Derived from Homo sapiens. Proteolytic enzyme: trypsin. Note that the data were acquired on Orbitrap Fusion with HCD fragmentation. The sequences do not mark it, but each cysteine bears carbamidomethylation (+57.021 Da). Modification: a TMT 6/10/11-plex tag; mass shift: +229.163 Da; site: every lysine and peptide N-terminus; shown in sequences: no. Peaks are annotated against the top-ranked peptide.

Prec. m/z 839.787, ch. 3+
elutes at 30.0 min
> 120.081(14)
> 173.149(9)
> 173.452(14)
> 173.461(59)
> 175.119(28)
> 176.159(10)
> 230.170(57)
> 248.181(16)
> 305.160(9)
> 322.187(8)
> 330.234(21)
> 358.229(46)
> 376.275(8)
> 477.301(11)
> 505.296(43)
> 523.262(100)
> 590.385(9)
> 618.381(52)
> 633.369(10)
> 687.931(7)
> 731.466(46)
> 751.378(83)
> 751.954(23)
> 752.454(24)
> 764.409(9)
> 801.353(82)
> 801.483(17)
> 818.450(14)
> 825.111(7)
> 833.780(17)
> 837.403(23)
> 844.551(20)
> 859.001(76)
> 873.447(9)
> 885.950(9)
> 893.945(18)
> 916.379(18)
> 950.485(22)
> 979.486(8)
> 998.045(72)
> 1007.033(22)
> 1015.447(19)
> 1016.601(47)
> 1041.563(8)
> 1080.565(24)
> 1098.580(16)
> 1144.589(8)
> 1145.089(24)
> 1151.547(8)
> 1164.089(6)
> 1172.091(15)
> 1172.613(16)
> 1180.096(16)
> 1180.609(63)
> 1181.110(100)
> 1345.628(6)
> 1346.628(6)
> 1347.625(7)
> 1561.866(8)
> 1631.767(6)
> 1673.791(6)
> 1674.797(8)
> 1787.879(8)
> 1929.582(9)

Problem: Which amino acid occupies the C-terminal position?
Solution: Arginine, symbol R.

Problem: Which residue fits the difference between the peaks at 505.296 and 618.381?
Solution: Here the gap is 113.085, a match for leucine or isoleucine (L/I) with its residue mass of 113.084.

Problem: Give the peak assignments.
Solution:
* 175.12 = y1
* 322.19 = y2
* 523.26 = y4
* 801.35 = y6
* 916.38 = y7
* 1015.45 = y8
* 751.38 = y10^2
* 1673.79 = y12
* 837.40 = y12^2
* 893.95 = y13^2
* 950.49 = y14^2
* 1007.03 = y15^2
* 1080.57 = y16^2
* 358.23 = b1
* 505.30 = b2
* 618.38 = b3
* 731.47 = b4
* 844.55 = b5
* 1016.60 = b7
* 751.95 = b9^2
* 801.48 = b10^2
* 859.00 = b11^2
* 998.05 = b13^2
* 1041.56 = b14^2
* 1098.58 = b15^2
* 305.16 = y2-NH3
* 330.23 = a1
* 477.30 = a2
* 590.39 = a3
* 833.78 = precursor-H2O^3
* 120.08 = immonium F
* 230.17 = tag ion
* 752.45 = b9^2+i
* 1674.80 = y12+i

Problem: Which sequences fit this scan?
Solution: QFIILGDKEVDYDSNFR
ID confidence: 99%

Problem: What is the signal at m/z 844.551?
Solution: Ion: b5. m/z: 844.551. Corresponds to the first 5 residues (QFIIL), charge 1+.

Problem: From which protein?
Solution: Dynein axonemal heavy chain 10 (DNAH10, Q8IVF4), residues 3507 to 3523.

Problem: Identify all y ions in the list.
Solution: y1, y2, y4, y6, y7, y8, y10, y12, y13, y14, y15 and y16.